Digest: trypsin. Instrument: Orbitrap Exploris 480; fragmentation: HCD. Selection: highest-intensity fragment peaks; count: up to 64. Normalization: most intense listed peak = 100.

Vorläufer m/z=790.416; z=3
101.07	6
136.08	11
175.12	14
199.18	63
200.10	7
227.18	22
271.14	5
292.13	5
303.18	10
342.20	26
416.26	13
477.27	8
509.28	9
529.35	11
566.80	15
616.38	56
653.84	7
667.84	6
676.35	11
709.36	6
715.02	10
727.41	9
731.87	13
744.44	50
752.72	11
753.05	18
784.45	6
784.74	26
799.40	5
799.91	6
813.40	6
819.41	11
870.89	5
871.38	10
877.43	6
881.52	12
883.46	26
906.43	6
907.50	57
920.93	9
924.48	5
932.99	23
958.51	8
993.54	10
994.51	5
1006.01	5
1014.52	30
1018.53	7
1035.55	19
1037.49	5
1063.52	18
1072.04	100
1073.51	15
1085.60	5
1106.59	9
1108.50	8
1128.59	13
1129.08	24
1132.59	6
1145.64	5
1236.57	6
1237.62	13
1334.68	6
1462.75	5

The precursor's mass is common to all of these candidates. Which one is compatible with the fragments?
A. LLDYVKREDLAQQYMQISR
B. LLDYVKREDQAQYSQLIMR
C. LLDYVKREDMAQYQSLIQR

Pick C, LLDYVKREDMAQYQSLIQR. Looking at matched b and y ions, we get 12 for A, 12 for B and 25 for C.

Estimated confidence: confident
Peak identities: 175.12 = y1 | 303.18 = y2 | 416.26 = y3 | 529.35 = y4 | 616.38 = y5 | 744.44 = y6 | 907.50 = y7 | 1035.55 = y8 | 1106.59 = y9 | 819.41 = y13^2 | 883.46 = y14^2 | 932.99 = y15^2 | 1014.52 = y16^2 | 1072.04 = y17^2 | 715.02 = y17^3 | 1128.59 = y18^2 | 752.72 = y18^3 | 227.18 = b2 | 342.20 = b3 | 1132.59 = b9 | 566.80 = b9^2 | 1334.68 = b11 | 667.84 = b11^2 | 1462.75 = b12 | 731.87 = b12^2 | 813.40 = b13^2 | 877.43 = b14^2 | 727.41 = y6-NH3 | 1018.53 = y8-NH3 | 509.28 = y8-H2O^2 | 924.48 = y15-NH3^2 | 1006.01 = y16-NH3^2 | 1063.52 = y17-NH3^2 | 199.18 = a2 | 784.74 = parent-NH3^3 | 200.10 = int(AQ) | 292.13 = int(QY) | 101.07 = Q immonium | 136.08 = Y immonium | 753.05 = y18^3 13C | 1129.08 = y18^2 13C